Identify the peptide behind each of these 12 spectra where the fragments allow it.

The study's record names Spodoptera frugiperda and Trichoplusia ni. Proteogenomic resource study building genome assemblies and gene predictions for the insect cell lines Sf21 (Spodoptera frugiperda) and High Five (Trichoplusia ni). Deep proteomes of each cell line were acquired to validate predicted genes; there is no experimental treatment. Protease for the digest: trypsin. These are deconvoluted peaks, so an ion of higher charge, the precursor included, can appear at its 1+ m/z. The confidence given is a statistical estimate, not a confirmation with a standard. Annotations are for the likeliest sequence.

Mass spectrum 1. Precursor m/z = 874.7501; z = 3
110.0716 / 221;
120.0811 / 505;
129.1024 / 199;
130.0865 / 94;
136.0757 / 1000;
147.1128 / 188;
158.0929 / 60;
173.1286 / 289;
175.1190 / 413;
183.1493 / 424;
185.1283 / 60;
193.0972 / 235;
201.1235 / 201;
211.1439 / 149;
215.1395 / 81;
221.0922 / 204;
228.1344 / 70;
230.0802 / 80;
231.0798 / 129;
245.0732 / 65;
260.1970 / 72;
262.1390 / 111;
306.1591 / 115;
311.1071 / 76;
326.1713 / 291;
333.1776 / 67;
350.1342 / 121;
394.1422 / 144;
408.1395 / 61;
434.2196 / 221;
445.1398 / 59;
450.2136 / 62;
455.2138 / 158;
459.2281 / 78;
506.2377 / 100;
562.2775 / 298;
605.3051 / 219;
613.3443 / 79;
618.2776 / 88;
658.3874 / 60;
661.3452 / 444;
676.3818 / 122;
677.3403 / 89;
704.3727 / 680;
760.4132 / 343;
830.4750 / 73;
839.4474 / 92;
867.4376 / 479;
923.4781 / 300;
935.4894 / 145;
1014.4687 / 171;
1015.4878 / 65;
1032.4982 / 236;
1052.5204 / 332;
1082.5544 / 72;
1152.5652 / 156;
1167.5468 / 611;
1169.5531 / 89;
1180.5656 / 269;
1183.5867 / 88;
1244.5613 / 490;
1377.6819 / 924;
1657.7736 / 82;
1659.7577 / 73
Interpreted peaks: y1 +R at 175.12, y2 +M at 306.16, y3 +Q at 434.22, y4 +Q at 562.28, y5 +V at 661.35, y6 +V at 760.41, y7 +Y at 923.48, y8 +E at 1052.52, y9 +D at 1167.55, y11 +PI at 1377.68, b4 at 506.24, b5 +V at 605.31, b6 +V at 704.37, b7 +Y at 867.44, b8 +M(ox) at 1014.47, b10 +TE at 1244.56, y1-NH3 at 158.09, b10-CH4SO at 1180.57, a6 at 676.38, int. PI-CO at 183.15, int. GY-CO at 193.10, int. PI at 211.14, int. GY at 221.09, int. VQ at 228.13, int. YM(ox) at 311.11, int. PID at 326.17, int. GYE at 350.13, int. DEY at 408.14, int. EPID at 455.21, int. PIDEY at 618.28, imm(Y) at 136.08
Shortlist:
#1 RGYEVVYM(ox)TEPIDEYVVQQMR via the M+1 peak (almost certain)
Calculated mass: 2620.2302 Da | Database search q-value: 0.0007 | Residues whose order the peaks leave open: R1-E4, T9-E10, P11-I12

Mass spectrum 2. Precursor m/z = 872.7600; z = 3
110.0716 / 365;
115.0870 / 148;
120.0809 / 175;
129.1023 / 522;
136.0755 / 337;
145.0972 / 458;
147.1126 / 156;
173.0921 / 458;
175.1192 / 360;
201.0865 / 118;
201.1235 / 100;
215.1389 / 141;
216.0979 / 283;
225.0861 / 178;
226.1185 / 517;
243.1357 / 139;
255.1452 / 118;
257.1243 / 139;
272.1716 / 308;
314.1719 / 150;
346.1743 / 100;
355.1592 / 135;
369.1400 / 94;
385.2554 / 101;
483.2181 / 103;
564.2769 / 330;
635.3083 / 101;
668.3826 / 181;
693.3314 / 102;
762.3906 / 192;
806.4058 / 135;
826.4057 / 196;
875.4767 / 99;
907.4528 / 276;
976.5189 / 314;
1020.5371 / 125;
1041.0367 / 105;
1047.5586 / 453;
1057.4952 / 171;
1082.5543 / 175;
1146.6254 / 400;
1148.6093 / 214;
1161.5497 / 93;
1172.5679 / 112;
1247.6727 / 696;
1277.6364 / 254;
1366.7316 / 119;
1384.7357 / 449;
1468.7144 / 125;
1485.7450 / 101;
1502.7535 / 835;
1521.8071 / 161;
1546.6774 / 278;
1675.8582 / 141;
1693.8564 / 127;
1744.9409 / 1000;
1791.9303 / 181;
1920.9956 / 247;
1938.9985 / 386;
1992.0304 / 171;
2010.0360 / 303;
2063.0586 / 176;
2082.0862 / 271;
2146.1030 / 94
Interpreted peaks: y1 +R at 175.12, y2 +P at 272.17, y6 at 762.39, y7 +I at 875.48, y8 +T at 976.52, y9 +A at 1047.56, y10 +V at 1146.63, y11 +T at 1247.67, y12 +H at 1384.74, y13 +H at 1521.81, y16 +VGN at 1791.93, y17 +F at 1939.00, y18 +A at 2010.04, y19++ +A at 1041.04, b2 +TA at 173.09, y2-NH3 at 255.15, y12-H2O at 1366.73, y17-H2O at 1921.00, y18-H2O at 1992.03, y19-H2O at 2063.06, a2 at 145.10, int. TV at 201.12, int. TI at 215.14, imm(H) at 110.07, imm(F) at 120.08, imm(Y) at 136.08
Shortlist:
#1 TASQ(deam)M(ox)AAFVGNHHTVATINNYVPR (more likely than not)
#2 TASQM(ox)AAFVGNHHTVATINNYVPR via the M+1 peak (less likely)
The extra dalton could be deamidation or an isotope peak.

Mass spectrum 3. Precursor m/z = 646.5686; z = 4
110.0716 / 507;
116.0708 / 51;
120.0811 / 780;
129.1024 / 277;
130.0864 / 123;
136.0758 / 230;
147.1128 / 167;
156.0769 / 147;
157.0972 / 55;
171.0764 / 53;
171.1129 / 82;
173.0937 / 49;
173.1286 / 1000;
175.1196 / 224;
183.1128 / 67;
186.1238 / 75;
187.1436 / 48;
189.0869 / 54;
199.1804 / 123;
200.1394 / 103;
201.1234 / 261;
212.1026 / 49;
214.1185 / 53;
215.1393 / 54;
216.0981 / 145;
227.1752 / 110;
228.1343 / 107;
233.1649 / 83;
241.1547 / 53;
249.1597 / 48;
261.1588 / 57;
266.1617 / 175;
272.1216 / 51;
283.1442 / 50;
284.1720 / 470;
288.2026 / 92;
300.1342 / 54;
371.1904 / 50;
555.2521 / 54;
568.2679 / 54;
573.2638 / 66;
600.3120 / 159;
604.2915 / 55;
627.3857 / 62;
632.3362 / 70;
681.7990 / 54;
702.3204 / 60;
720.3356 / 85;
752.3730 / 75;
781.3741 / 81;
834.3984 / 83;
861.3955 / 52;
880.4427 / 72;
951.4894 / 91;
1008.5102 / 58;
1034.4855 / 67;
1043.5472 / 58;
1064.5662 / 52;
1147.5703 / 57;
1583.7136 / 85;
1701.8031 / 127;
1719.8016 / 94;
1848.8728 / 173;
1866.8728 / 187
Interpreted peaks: y1 +K at 147.11, y2 +H at 284.17, y5 +SSN(deam) at 573.26, y6 +F at 720.34, y15 at 1719.80, y16 +F at 1866.87, b2 +SL at 201.12, b6 at 604.29, y1-H2O at 129.10, y1-NH3 at 130.09, y2-H2O at 266.16, y5-H2O at 555.25, y6-H2O at 702.32, y15-H2O at 1701.80, y16-H2O at 1848.87, b2-H2O at 183.11, b4-H2O at 371.19, a2 at 173.13, int. ST-H2O at 171.08, int. ST at 189.09, int. NI-CO at 200.14, int. TN at 216.10, int. NI at 228.13, int. IF-CO at 233.16, int. IF at 261.16, imm(H) at 110.07, imm(F) at 120.08
Shortlist:
#1 SLSTTNIFAC(cam)SDRPTVIFSSN(deam)HK (highly likely)
Calculated mass: 2582.2435 Da | Error: +0.7 ppm | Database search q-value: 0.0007 | Residues whose order the peaks leave open: S1-L2, S3-N6, A9-I17, S19-N21

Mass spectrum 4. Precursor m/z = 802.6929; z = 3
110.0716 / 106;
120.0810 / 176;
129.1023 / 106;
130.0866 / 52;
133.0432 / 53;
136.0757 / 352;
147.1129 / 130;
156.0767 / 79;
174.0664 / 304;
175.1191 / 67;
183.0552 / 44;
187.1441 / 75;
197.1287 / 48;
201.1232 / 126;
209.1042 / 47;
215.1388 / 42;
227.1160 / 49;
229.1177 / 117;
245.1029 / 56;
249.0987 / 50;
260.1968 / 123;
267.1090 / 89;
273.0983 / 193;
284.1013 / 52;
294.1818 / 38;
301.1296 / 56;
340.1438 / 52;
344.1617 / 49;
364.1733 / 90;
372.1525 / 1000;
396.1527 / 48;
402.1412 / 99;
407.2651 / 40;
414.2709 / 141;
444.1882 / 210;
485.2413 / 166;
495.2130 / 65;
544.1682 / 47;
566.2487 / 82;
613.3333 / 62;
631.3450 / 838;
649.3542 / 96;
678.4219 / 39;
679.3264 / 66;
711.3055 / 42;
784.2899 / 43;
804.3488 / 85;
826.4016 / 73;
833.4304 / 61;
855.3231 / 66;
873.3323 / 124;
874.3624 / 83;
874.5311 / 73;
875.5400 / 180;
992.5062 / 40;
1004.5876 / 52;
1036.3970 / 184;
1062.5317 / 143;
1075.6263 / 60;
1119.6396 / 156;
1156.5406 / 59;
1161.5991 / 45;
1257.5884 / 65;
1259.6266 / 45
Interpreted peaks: y1 +H at 156.08, y2 +A at 227.12, y3 +H at 364.17, y4 +M at 495.21, y5 +A at 566.25, y6 +L at 679.33, y7 +F at 826.40, y10 +GLC(cam) at 1156.54, y11 +T at 1257.59, b2 +EH at 267.11, b3 +E at 396.15, b8 at 873.33, b9 +Y at 1036.40, y2-H2O at 209.10, b2-H2O at 249.10, b7-H2O at 784.29, b8-H2O at 855.32, int. AMH at 340.14, imm(H) at 110.07, imm(F) at 120.08, imm(C(cam)) at 133.04, imm(Y) at 136.08
Shortlist:
#1 EHEAGYDAYITGLC(cam)FLAMHAH (almost certain)
Calculated mass: 2405.0569 Da | Error: -0.0 ppm | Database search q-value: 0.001 | Residues whose order the peaks leave open: E1-H2, A4-A8, G12-C14

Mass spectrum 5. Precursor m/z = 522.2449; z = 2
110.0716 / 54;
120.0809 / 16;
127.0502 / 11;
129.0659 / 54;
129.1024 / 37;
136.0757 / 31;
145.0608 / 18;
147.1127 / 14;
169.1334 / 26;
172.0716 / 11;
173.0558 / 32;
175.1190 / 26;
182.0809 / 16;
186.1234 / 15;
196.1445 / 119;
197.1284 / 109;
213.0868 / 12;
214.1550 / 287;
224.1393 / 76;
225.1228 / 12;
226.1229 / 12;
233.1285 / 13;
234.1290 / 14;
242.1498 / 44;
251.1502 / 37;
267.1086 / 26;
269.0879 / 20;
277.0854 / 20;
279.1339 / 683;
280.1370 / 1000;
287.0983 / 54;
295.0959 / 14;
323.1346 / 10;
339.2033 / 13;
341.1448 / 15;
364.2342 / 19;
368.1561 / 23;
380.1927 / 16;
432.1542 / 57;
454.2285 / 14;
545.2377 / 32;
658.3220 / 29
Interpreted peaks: y2 +EM(ox) at 295.10, y3 +H at 432.15, y4 +L at 545.24, y5 +L at 658.32, b2 +DG at 173.06, b3 +N at 287.10, y2-H2O at 277.09, b3-H2O at 269.09, b4-H2O at 368.16, a2 at 145.06, imm(H) at 110.07
Shortlist:
#1 DGNVLLHEM(ox) (highly likely)
Calculated mass: 1042.4753 Da | Error: -0.1 ppm | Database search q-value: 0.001 | Residues whose order the peaks leave open: D1-G2, E8-M9

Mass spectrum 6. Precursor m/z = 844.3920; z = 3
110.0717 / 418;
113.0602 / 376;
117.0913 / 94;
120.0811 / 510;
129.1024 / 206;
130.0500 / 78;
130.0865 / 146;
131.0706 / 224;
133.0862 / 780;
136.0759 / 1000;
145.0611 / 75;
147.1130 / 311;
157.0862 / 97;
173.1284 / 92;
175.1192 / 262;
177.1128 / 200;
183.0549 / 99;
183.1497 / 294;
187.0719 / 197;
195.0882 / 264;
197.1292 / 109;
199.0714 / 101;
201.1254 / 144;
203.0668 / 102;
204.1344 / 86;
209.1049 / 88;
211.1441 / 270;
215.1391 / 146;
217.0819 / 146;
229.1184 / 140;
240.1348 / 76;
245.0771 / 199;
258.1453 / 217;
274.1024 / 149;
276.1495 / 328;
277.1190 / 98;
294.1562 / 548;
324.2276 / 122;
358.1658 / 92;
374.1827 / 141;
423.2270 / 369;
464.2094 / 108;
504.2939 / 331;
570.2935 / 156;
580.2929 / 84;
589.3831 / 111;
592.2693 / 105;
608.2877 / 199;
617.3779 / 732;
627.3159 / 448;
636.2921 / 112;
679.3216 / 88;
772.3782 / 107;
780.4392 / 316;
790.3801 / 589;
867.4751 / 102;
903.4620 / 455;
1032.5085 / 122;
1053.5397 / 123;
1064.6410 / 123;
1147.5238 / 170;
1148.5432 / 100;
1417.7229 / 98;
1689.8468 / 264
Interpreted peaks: y1 +K at 147.11, y3 +FE at 423.23, y4 +F at 570.29, y5 +G at 627.32, y6 +Y at 790.38, y7 +I at 903.46, y8 +E at 1032.51, y9 +N(deam) at 1147.52, b2 +HG at 195.09, b3 +V at 294.16, b5 +PL at 504.29, b6 +L at 617.38, b7 +Y at 780.44, b8 +S at 867.48, b10 +GE at 1053.54, y1-H2O at 129.10, y1-NH3 at 130.09, y2-H2O at 258.15, b3-H2O at 276.15, a6 at 589.38, int. SG at 145.06, int. PL-CO at 183.15, int. GE at 187.07, int. VP at 197.13, int. ES-H2O at 199.07, int. SD at 203.07, int. PL at 211.14, int. ES at 217.08, int. DE at 245.08, int. SGE at 274.10, int. FE at 277.12, int. PLL at 324.23, imm(H) at 110.07, imm(F) at 120.08, imm(Y) at 136.08
Shortlist:
#1 HGVPLLYSGESDEN(deam)EIYGFFEK (almost certain)
Calculated mass: 2530.1540 Da | Error: +0.1 ppm | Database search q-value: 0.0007 | Residues whose order the peaks leave open: H1-G2, P4-L5, G9-E10, S11-E13, F20-E21

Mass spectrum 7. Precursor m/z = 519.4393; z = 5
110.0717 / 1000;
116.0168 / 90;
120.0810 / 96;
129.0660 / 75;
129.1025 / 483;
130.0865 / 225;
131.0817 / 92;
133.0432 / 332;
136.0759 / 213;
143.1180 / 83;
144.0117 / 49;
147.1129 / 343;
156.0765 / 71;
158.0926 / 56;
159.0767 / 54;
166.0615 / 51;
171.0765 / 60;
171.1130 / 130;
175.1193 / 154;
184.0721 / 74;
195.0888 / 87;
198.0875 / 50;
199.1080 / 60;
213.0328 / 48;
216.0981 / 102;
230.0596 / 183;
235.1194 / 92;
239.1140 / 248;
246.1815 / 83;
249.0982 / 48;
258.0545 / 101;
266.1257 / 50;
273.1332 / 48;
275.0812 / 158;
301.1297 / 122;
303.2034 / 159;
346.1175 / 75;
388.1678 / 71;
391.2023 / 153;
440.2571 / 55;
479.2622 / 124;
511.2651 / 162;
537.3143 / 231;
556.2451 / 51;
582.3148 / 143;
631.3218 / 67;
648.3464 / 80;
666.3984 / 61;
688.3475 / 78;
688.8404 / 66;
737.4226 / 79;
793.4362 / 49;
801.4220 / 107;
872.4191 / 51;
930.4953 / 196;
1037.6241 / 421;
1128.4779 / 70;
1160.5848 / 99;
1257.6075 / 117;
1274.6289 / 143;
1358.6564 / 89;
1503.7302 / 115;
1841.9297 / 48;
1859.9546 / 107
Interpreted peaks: y1 +K at 147.11, y2 +V at 246.18, y3 +G at 303.20, y4 +H at 440.26, y5 +P at 537.31, y7 +QQ at 793.44, y8 +H at 930.50, y10 +TE at 1160.58, y11 +N at 1274.63, y12++ +T at 688.35, y14 +GA at 1503.73, b2 +C(cam)N at 275.08, b3 +A at 346.12, y1-H2O at 129.10, y1-NH3 at 130.09, y6-NH3 at 648.35, y11-NH3 at 1257.61, y12-NH3 at 1358.66, b2-NH3 at 258.05, a1 at 133.04, int. AG at 129.07, int. AS-CO at 131.08, int. AS at 159.08, int. PT-CO at 171.11, int. HG at 195.09, int. TN-H2O at 198.09, int. PT at 199.11, int. TN at 216.10, int. HP at 235.12, int. HQ at 266.13, int. YH-CO at 273.13, int. YH at 301.13, imm(H) at 110.07, imm(Y) at 136.08
Shortlist:
#1 C(cam)NASYHPTSAGATNTEHQQPHGVK via the M+1 peak (almost certain)
Calculated mass: 2591.1571 Da | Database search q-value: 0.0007 | Residues whose order the peaks leave open: C1-N2, S4-A10, G11-A12, T15-E16

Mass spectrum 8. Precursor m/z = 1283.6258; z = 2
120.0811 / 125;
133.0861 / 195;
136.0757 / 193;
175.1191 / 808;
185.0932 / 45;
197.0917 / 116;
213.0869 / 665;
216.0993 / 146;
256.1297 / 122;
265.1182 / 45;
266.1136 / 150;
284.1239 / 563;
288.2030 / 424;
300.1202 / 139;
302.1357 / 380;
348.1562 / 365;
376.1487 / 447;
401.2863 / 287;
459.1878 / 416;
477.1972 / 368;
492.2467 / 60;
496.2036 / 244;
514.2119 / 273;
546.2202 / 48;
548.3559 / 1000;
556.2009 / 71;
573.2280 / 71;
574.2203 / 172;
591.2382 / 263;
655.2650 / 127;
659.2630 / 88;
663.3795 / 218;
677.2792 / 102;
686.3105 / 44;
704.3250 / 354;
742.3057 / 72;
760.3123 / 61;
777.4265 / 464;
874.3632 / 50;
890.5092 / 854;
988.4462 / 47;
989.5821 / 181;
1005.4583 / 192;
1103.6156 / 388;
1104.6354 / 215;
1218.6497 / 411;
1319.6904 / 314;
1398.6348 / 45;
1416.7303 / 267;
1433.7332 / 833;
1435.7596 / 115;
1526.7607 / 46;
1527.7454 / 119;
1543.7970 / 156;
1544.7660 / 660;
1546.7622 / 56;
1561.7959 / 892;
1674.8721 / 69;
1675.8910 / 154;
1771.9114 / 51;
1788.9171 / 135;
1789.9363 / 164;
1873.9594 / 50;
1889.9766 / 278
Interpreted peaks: y1 +R at 175.12, y2 +L at 288.20, y3 +L at 401.29, y4 +F at 548.36, y5 +D at 663.38, y6 +N at 777.43, y7 +L at 890.51, y8 +V at 989.58, y9 +N at 1103.62, y10 +D at 1218.65, y11 +T at 1319.69, y12 +N at 1433.73, y13 +Q at 1561.80, y14 +I at 1674.87, y15 +N at 1788.92, y16 +T at 1889.98, b3 +(fo)-VSS at 302.14, b5 +PD at 514.21, b6 +Y at 677.28, b9 +TNI at 1005.46, y12-NH3 at 1416.73, y13-H2O at 1543.80, y13-NH3 at 1544.77, y15-NH3 at 1771.91, b2-H2O at 197.09, b3-H2O at 284.12, b5-H2O at 496.20, b6-H2O at 659.26, b7-H2O at 760.31, b8-H2O at 874.36, int. SP at 185.09, int. PD at 213.09, int. TN at 216.10, int. YT at 265.12, int. SPD at 300.12, int. PDY at 376.15, int. PDYT at 477.20, int. YTNI at 492.25, int. PDYTN at 591.24, int. PDYTNI at 704.33, imm(F) at 120.08, imm(Y) at 136.08
Shortlist:
#1 (fo)-VSSPDYTNIQNTDNVLNDFLLR (highly likely)
Calculated mass: 2565.2347 Da | Error: +0.9 ppm | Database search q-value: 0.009 | Residues whose order the peaks leave open: V1-S3, P4-D5

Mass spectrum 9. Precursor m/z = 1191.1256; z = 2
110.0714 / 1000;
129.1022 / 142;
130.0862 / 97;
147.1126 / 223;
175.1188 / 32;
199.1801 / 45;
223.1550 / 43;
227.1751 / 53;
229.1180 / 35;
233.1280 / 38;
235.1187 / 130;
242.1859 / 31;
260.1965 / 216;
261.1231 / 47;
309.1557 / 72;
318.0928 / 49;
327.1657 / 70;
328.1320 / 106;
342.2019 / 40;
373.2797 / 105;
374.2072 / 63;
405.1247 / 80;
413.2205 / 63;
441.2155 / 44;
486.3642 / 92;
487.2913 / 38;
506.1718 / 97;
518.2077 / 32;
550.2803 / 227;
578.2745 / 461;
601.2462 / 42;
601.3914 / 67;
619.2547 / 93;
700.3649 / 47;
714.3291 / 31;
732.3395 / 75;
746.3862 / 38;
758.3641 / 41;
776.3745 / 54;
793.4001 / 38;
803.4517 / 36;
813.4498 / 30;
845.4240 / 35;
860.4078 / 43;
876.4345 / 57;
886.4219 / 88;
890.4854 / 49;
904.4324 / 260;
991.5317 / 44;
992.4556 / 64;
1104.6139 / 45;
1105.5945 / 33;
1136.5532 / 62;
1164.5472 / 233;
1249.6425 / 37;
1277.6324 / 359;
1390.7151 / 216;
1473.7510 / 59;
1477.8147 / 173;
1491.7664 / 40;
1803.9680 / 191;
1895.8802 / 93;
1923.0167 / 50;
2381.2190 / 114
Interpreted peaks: y1 +K at 147.11, y2 +I at 260.20, y3 +L at 373.28, y4 +L at 486.36, y5 +D at 601.39, y7 +SD at 803.45, y8 +S at 890.49, y9 +T at 991.53, y10 +L at 1104.61, y13 +PYI at 1477.81, y16 +PTQ at 1803.97, b3 +C(pyrocam)IA at 328.13, b4 +I at 441.22, b5 +H at 578.27, b7 +PT at 776.37, b8 +Q at 904.43, b10 +PY at 1164.55, b11 +I at 1277.63, b12 +L at 1390.72, b13 +T at 1491.77, b13++ at 746.39, b17 at 1895.88, y1-H2O at 129.10, y1-NH3 at 130.09, y2-H2O at 242.19, y17-H2O at 1923.02, b7-H2O at 758.36, b8-H2O at 886.42, b13-H2O at 1473.75, a4 at 413.22, a5 at 550.28, a8 at 876.43, a10 at 1136.55, a11 at 1249.64, int. IL-CO at 199.18, int. IL at 227.18, int. DL at 229.12, int. PY-CO at 233.13, int. HP at 235.12, int. PY at 261.12, int. PTQ-H2O at 309.16, int. SDD at 318.09, int. PTQ at 327.17, int. DLL at 342.20, int. PYI at 374.21, int. SSDD at 405.12, int. PYIL at 487.29, int. PTQPYI at 700.36, imm(H) at 110.07
Shortlist:
#1 C(pyrocam)IAIHPTQPYILTSSDDLLIK (more likely than not)

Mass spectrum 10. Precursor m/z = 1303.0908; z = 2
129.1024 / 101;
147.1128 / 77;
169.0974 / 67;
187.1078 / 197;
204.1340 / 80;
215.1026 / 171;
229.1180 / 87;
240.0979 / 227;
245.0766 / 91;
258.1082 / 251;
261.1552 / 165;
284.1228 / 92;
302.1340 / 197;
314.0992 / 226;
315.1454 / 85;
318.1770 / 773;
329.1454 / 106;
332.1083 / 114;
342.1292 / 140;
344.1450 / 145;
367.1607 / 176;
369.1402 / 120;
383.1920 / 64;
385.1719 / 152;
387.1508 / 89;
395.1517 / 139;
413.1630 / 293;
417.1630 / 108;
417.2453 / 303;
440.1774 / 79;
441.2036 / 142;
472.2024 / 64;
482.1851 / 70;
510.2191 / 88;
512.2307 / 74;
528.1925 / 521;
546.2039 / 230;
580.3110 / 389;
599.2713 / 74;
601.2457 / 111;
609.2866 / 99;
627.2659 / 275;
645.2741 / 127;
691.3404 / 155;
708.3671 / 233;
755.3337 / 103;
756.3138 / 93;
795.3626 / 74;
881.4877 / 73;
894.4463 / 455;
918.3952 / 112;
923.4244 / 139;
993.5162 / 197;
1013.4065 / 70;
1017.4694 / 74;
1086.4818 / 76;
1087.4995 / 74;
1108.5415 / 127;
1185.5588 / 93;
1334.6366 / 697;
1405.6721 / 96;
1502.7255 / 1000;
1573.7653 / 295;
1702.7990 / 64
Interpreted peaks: y1 +K at 147.11, y2 +G at 204.13, y3 +G at 261.16, y4 +G at 318.18, y5 +V at 417.25, y6 +Y at 580.31, y7 +Q at 708.37, y8 +W at 894.45, y9 +V at 993.52, y10 +D at 1108.54, y12 +PE at 1334.64, y13 +A at 1405.67, y14 +P at 1502.73, y15 +A at 1573.77, y16 +E at 1702.80, y20++ at 1087.50, b2 +ED at 245.08, b3 +S at 332.11, b5 +VD at 546.20, b6 +V at 645.27, y1-H2O at 129.10, y2-NH3 at 187.11, y7-NH3 at 691.34, b3-H2O at 314.10, b4-H2O at 413.16, b5-H2O at 528.19, b6-H2O at 627.27, b9-H2O at 1013.41, int. AP at 169.10, int. VD at 215.10, int. VE at 229.12, int. EQ-H2O at 240.10, int. EQ at 258.11, int. DSV-H2O at 284.12, int. DSV at 302.13, int. WQ at 315.15, int. QEA at 329.15, int. PED at 342.13, int. DVE at 344.15, int. EQE-H2O at 369.14, int. EQE at 387.15, int. DSVD at 417.16, int. DVEQ at 472.20, int. PAPED at 510.22, int. PAPEDV at 609.29, int. PEDVWQ at 755.33
Shortlist:
#1 EDSVDVEQEAPAPEDVWQYVGGGK via the M+1 peak (almost certain)
Calculated mass: 2603.1664 Da | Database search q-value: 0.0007 | Residues whose order the peaks leave open: E1-D2, E7-Q8, P13-E14

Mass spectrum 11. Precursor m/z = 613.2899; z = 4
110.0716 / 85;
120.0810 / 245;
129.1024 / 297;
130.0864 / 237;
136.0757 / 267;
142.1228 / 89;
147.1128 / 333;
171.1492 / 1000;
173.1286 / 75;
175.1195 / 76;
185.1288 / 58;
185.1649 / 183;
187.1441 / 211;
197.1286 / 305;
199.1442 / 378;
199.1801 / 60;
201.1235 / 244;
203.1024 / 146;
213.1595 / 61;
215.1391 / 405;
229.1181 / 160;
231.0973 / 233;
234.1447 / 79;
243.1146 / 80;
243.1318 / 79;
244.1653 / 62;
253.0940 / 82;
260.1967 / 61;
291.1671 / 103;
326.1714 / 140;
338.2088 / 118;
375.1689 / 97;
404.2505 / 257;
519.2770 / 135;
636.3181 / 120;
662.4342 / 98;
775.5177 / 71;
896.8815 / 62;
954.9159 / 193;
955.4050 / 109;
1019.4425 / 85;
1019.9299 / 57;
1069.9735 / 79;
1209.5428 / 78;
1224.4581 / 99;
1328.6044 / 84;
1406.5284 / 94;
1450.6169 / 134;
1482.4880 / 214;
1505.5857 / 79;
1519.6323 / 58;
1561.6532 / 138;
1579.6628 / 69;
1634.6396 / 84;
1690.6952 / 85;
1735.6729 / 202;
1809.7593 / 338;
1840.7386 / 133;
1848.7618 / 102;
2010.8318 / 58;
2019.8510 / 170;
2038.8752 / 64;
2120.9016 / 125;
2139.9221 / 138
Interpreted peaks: y1 +K at 147.11, y2 +S at 234.14, y3 +G at 291.17, y4 +L at 404.25, y5 +D at 519.28, y14 at 1579.66, y16 +TE at 1809.76, y17++ +V at 954.92, y18++ +E at 1019.44, y19++ +T at 1069.97, b2 +VV at 199.14, b11 at 1209.54, y1-H2O at 129.10, y1-NH3 at 130.09, y14-H2O at 1561.65, y15-H2O at 1690.70, y18-H2O at 2019.85, y19-H2O at 2120.90, a2 at 171.15, int. VT-CO at 173.13, int. VI-CO at 185.16, int. IT-CO at 187.14, int. IT-H2O at 197.13, int. VT at 201.12, int. TE-CO at 203.10, int. VI at 213.16, int. IT at 215.14, int. EV at 229.12, int. TE at 231.10, imm(F) at 120.08, imm(Y) at 136.08
Shortlist:
#1 VVITEVTEEGNFYAQNVDLGSK + a calcium ion in place of two protons (+37.947 Da) (site open) (highly likely)

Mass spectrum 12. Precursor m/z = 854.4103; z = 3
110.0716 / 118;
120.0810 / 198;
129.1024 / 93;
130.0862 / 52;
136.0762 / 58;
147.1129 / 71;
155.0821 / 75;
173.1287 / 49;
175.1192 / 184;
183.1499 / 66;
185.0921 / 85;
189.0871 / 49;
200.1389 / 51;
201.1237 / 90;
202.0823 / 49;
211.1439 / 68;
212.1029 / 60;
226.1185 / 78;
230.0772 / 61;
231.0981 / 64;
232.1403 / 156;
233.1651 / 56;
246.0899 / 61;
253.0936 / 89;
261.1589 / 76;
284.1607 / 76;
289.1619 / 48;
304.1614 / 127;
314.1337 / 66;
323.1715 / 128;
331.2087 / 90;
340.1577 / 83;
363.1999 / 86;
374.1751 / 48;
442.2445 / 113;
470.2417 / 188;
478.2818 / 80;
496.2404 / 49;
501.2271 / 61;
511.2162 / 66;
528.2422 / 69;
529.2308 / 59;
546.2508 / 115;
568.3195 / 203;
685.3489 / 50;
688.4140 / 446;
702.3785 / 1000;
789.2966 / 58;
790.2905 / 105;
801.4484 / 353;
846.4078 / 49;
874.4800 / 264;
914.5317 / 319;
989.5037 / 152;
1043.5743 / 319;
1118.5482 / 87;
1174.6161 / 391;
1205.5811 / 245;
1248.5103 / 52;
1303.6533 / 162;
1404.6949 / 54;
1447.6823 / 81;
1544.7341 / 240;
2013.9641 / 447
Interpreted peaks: y1 +R at 175.12, y2 +G at 232.14, y3 +V at 331.21, y4 +F at 478.28, y6 +PL at 688.41, y8 +GE at 874.48, y9 +D at 989.50, y10 +E at 1118.55, y11 +S at 1205.58, y14 +GGQ at 1447.68, y15 +P at 1544.73, y16++ +F at 846.41, y20 at 2013.96, b2 +TS at 189.09, b6 at 546.25, b6-H2O at 528.24, b6-NH3 at 529.23, int. PGG at 212.10, int. PGA at 226.12, int. PPGA at 323.17, int. PPGAF at 470.24, imm(F) at 120.08
Shortlist:
#1 TSGSNVPPGAFPGGQSEDGEPLFVGR via the M+2 peak (almost certain)
Calculated mass: 2558.2037 Da | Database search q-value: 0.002 | Residues whose order the peaks leave open: T1-S2, G3-V6, P7-A10, G13-Q15, G19-E20, P21-L22